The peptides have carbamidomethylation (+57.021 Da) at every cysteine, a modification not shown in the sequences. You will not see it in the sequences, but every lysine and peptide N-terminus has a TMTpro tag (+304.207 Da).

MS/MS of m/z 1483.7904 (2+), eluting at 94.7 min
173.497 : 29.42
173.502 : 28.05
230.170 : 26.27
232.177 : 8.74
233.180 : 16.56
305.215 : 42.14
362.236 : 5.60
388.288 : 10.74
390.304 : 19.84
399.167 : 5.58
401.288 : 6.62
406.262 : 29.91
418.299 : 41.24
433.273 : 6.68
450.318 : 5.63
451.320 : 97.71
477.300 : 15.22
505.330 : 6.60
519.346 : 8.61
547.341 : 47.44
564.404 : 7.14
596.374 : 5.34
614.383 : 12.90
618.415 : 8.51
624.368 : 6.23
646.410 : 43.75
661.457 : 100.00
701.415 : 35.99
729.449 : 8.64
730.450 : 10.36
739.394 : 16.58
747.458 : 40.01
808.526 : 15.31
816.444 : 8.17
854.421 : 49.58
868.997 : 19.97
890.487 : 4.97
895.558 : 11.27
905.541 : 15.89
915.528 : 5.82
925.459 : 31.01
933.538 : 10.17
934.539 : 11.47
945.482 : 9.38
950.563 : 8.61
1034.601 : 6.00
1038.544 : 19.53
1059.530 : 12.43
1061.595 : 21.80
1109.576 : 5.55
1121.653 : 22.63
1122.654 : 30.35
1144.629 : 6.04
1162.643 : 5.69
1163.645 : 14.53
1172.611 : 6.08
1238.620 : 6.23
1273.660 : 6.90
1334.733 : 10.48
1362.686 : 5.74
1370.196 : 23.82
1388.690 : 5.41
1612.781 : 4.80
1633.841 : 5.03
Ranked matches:
#1 LEVTWQTPSTWPDPESFPLK (confidence 0.99)
Mass error: -2.0 ppm; Share of listed intensity explained: 54%; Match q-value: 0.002; Protein match: Ciliary neurotrophic factor receptor subunit alpha (Cntfr, Q08406); Location: 222-241; Species: Rattus norvegicus; Observed mass: 2965.566 Da; Residues the ladder does not order: P8-W11, P12-D13, P14-E15
Peaks accounted for:
173.497 : 29.42 <unassigned>
173.502 : 28.05 <unassigned>
230.170 : 26.27 <unassigned>
232.177 : 8.74 <unassigned>
233.180 : 16.56 <unassigned>
305.215 : 42.14 <cleaved tag>
362.236 : 5.60 <unassigned>
388.288 : 10.74 <unassigned>
390.304 : 19.84 <a1>
399.167 : 5.58 <WPD internal>
401.288 : 6.62 <unassigned>
406.262 : 29.91 <unassigned>
418.299 : 41.24 <b1>
433.273 : 6.68 <unassigned>
450.318 : 5.63 <unassigned>
451.320 : 97.71 <y1>
477.300 : 15.22 <unassigned>
505.330 : 6.60 <unassigned>
519.346 : 8.61 <a2>
547.341 : 47.44 <b2>
564.404 : 7.14 <y2>
596.374 : 5.34 <unassigned>
614.383 : 12.90 <unassigned>
618.415 : 8.51 <a3>
624.368 : 6.23 <unassigned>
646.410 : 43.75 <b3>
661.457 : 100.00 <y3>
701.415 : 35.99 <unassigned>
729.449 : 8.64 <b4-18>
730.450 : 10.36 <unassigned>
739.394 : 16.58 <unassigned>
747.458 : 40.01 <b4>
808.526 : 15.31 <y4>
816.444 : 8.17 <unassigned>
854.421 : 49.58 <unassigned>
868.997 : 19.97 <unassigned>
890.487 : 4.97 <unassigned>
895.558 : 11.27 <y5>
905.541 : 15.89 <a5>
915.528 : 5.82 <b5-18>
925.459 : 31.01 <unassigned>
933.538 : 10.17 <b5>
934.539 : 11.47 <b5 M+1>
945.482 : 9.38 <unassigned>
950.563 : 8.61 <unassigned>
1034.601 : 6.00 <unassigned>
1038.544 : 19.53 <unassigned>
1059.530 : 12.43 <unassigned>
1061.595 : 21.80 <b6>
1109.576 : 5.55 <unassigned>
1121.653 : 22.63 <y7>
1122.654 : 30.35 <y7 M+1>
1144.629 : 6.04 <b7-18>
1162.643 : 5.69 <b7>
1163.645 : 14.53 <unassigned>
1172.611 : 6.08 <unassigned>
1238.620 : 6.23 <unassigned>
1273.660 : 6.90 <unassigned>
1334.733 : 10.48 <unassigned>
1362.686 : 5.74 <unassigned>
1370.196 : 23.82 <unassigned>
1388.690 : 5.41 <unassigned>
1612.781 : 4.80 <unassigned>
1633.841 : 5.03 <b11>

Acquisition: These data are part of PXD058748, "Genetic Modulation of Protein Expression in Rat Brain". The sample under study is from Rattus norvegicus. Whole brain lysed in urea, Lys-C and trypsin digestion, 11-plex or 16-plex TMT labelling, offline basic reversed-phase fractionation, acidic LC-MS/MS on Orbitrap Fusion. Protease: trypsin. Spectra were recorded on Orbitrap Fusion using HCD fragmentation.